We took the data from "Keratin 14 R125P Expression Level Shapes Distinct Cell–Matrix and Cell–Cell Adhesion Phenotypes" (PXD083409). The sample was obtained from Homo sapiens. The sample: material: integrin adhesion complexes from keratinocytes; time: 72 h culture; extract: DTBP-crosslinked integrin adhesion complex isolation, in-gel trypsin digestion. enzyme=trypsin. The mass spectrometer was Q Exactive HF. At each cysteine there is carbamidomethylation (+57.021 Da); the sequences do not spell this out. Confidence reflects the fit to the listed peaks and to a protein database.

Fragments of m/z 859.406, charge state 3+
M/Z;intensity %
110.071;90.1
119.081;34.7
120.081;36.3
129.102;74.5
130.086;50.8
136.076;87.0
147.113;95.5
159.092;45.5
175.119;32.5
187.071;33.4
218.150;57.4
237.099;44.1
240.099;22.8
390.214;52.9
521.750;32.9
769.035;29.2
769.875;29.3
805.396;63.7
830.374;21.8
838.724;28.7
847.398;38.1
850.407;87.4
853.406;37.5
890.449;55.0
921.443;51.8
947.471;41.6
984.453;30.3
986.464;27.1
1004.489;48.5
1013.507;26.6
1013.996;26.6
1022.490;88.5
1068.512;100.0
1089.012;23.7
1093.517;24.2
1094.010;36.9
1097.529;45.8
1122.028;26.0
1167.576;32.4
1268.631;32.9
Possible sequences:
* TH(ox)QGENNGLANSIRDSLNEYEAK (low)
Precursor neutral mass: 2575.196 Da
Fragment ions:
110.07  imm H
129.10  y1-H2O+
130.09  y1-NH3+
136.08  imm Y
147.11  y1+
187.07  int(GE)
218.15  y2+
237.10  b2-H2O+
769.88  y13++
805.40  y14++
853.41  prec-H2O+++
890.45  y16++
947.47  y17++
1004.49  y18++
1089.01  y20-NH3++
1097.53  y20++